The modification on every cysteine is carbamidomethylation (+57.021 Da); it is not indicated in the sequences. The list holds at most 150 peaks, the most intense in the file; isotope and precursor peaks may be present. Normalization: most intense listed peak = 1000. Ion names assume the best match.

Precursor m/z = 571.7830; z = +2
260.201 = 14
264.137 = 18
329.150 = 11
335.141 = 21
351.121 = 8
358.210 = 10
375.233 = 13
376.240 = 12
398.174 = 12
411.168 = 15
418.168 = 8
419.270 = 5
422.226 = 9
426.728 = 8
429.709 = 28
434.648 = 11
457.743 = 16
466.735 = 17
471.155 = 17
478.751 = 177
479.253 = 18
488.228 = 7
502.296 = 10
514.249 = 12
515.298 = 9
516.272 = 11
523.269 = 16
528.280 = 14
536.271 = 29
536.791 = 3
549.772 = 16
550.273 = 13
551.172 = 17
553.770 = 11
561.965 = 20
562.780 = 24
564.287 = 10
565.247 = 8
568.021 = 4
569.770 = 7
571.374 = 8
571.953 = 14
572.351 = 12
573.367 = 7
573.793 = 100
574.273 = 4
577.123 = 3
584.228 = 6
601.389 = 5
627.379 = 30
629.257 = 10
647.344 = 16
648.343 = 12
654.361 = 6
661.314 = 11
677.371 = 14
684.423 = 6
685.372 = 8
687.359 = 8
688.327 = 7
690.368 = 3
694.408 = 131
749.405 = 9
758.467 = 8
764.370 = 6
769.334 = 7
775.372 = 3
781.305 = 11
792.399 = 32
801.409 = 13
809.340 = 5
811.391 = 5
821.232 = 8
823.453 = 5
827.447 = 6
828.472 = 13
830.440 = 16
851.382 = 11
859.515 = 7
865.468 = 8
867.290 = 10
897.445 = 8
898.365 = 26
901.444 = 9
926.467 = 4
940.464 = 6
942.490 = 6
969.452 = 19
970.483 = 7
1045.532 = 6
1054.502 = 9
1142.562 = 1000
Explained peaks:
375.233: y(3)
694.408: y(5)
478.751: y(7)(2+)
536.271: y(8)(2+)
358.210: y(3)-NH3
677.371: y(5)-NH3
792.399: y(6)-NH3
1054.502: y(8)-NH3
562.780: parent-H2O(2+)
1142.562: parent
479.253: y(7)(2+) 13C
Match: ADFDYRVTR
Estimated confidence: high, 95%
Formula: C50H75N15O16 | Calculated monoisotopic mass: 1141.5516 Da | Backbone bonds with an ion: 4 of 8 | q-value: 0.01 | Protein match: Citrate synthase (gltA, Q57CZ1) | Protein positions: 102-110 | Measured neutral mass: 1141.551 Da | Residues the ladder does not order: F3-D4, Y5-R6, V7-R9

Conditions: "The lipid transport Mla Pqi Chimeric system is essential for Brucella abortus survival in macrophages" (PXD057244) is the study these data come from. The sample under study is from Brucella abortus. Recorded for this sample: material: cell lysate; extract: Strep-tag affinity pull-down of MpcA (MagStrep XT beads). Digest: trypsin. The data come from timsTOF Pro.